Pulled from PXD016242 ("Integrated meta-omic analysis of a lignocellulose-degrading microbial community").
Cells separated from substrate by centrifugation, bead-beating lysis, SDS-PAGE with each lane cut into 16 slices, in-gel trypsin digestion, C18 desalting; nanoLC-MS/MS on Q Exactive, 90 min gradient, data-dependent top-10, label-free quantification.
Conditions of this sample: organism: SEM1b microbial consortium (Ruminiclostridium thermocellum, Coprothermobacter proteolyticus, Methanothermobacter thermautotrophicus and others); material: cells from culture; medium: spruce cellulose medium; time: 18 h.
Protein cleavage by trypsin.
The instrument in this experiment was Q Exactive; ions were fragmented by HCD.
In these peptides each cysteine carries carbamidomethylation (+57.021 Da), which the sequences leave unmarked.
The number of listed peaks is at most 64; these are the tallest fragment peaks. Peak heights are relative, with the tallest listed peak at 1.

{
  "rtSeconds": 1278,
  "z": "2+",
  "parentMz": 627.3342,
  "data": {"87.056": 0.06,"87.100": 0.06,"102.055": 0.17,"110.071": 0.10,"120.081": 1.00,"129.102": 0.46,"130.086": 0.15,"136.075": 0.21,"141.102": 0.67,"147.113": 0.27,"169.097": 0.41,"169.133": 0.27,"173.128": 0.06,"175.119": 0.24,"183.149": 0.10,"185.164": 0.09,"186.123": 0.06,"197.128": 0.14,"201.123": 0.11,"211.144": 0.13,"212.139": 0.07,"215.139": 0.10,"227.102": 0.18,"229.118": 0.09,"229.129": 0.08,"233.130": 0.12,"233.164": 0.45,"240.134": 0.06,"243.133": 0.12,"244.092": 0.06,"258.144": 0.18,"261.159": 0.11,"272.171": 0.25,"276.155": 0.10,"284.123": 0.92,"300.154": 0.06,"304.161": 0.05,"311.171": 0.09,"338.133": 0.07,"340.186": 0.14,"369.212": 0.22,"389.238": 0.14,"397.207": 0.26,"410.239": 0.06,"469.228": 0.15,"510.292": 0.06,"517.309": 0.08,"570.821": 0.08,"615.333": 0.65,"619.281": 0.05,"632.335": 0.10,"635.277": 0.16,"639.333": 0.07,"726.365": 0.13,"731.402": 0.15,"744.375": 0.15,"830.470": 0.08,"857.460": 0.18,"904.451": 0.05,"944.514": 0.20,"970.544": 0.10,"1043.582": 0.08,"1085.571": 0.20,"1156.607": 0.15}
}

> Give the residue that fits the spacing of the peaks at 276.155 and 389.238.
With a residue mass of 113.084, leucine or isoleucine (L/I) matches the gap of 113.083.

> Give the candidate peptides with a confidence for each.
PADLLEPELEK
ID confidence: secure, 99%

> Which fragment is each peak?
immonium E (102.055) | y1-H2O (129.102) | y1-NH3 (130.086) | a2 (141.102) | y1 (147.113) | b2 (169.097) | internal DL-CO (201.123) | internal LE-CO (215.139) | internal EP (227.102) | internal DL (229.118) | internal LE (243.133) | y2-H2O (258.144) | y2 (276.155) | b3 (284.123) | internal ADL (300.154) | internal LEP (340.186) | a4 (369.212) | y3 (389.238) | b4 (397.207) | internal LEPE (469.228) | b5 (510.292) | y5 (615.333) | b6 (639.333) | y6-H2O (726.365) | y6 (744.375) | y7 (857.460) | y8 (970.544) | y9 (1085.571) | y10 (1156.607)

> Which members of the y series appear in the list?
y1, y2, y3, y5, y6, y7, y8, y9 and y10.

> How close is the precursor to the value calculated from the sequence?
The calculated m/z equals 627.3348; accordingly, the error equals -1.0 ppm.